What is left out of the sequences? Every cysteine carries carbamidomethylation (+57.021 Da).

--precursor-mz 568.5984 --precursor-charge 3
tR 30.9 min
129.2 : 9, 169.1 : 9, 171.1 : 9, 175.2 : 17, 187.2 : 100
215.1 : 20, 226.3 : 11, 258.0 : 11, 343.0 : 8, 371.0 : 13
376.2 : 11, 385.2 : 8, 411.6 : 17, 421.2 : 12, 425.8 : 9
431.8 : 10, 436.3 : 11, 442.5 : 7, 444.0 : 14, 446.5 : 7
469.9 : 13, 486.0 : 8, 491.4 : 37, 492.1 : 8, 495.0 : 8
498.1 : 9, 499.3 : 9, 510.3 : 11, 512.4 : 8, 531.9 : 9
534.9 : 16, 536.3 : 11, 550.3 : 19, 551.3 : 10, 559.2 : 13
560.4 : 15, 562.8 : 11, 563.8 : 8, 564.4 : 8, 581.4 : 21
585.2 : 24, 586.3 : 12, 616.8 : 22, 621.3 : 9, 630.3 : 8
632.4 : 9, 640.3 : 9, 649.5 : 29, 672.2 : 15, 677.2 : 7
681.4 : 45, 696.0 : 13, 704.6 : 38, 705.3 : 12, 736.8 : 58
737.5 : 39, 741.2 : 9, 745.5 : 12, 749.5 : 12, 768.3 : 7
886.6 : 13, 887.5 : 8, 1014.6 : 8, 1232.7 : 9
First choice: DVQEAM[+15.9949]QHQAEFVR
Match probability: 99%
Competing matches: none in contention
Formula: C71H110N22O25S | Monoisotopic mass: 1702.7733 Da | Mass error: +0.0 ppm | Bonds covered: 11 of 13 | Precursor neutral mass: 1702.773 Da | Residues whose order the peaks leave open: D1-V2, F12-V13
Fragment assignments: 175.2 (y1) | 421.2 (y3) | 550.3 (y4) | 621.3 (y5) | 749.5 (y6) | 886.6 (y7) | 444.0 (y7(2+)) | 1014.6 (y8) | 581.4 (y9(2+)) | 1232.7 (y10) | 616.8 (y10(2+)) | 681.4 (y11(2+)) | 745.5 (y12(2+)) | 215.1 (b2) | 343.0 (b3) | 491.4 (y12-H2O(3+)) | 187.2 (a2) | 672.2 (b6-H2O or y11-H2O(2+)) | 562.8 (prec-H2O(3+)) | 887.5 (y7 M+1)

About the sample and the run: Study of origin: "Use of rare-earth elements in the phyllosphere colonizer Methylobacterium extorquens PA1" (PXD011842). Biological source: Methylorubrum extorquens PA1. Sample details: strain: PA1; material: bacterial cells; setting: in planta (Arabidopsis thaliana phyllosphere). Digested with trypsin. The mass spectrometer used was Orbitrap Fusion, with HCD as the fragmentation method. MS2 resolution: low (0.5 m/z tolerance).